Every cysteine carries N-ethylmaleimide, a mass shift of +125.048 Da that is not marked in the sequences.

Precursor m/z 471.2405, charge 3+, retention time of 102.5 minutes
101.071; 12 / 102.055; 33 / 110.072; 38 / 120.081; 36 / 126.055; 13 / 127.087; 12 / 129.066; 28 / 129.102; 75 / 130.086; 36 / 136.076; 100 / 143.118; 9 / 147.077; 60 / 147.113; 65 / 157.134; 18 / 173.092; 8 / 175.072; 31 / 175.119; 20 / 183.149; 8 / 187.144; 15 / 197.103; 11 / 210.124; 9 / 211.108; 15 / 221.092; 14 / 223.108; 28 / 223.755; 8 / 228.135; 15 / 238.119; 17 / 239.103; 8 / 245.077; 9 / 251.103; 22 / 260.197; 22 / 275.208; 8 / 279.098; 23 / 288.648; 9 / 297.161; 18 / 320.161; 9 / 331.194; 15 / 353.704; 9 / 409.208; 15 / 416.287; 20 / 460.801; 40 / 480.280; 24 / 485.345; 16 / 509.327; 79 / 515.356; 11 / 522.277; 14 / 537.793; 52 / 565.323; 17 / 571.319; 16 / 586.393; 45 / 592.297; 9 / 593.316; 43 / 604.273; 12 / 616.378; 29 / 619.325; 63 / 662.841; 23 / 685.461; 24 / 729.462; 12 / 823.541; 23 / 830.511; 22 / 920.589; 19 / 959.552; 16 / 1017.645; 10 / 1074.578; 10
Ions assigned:
y1 +K 147.113
y5 616.378
y6 +I 729.462
y7 +T 830.511
y8 +E 959.552
y8++ 480.280
y9 +D 1074.578
y9++ 537.793
y10++ +Y 619.325
y11++ +S 662.841
b2 +SS 175.072
y1-H2O 129.102
y1-NH3 130.086
a2 147.077
immonium E 102.055
immonium Y 136.076
Shortlist:
1. SSYDETIARLEK, probability 99%
PTMs: none | Calculated mass: 1410.6991 Da | Error: +0.4 ppm | Share of listed intensity explained: 42% | Bonds covered: 8 of 11 | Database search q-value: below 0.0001 | Taxon: Drosophila melanogaster | Measured neutral mass: 1410.700 Da | Order not shown by the fragments: A8-E11

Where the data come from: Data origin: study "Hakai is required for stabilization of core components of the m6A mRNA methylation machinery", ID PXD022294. The sample material stems from Drosophila melanogaster. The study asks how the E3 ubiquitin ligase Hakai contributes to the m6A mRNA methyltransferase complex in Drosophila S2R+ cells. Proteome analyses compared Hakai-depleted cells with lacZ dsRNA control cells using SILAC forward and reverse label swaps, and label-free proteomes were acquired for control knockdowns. Sample details: strain: S2R+; material: cells; genotype: control knockdown (lacZ dsRNA). Digestion of the proteins employed trypsin. Recorded with HCD fragmentation (instrument: Q Exactive Plus).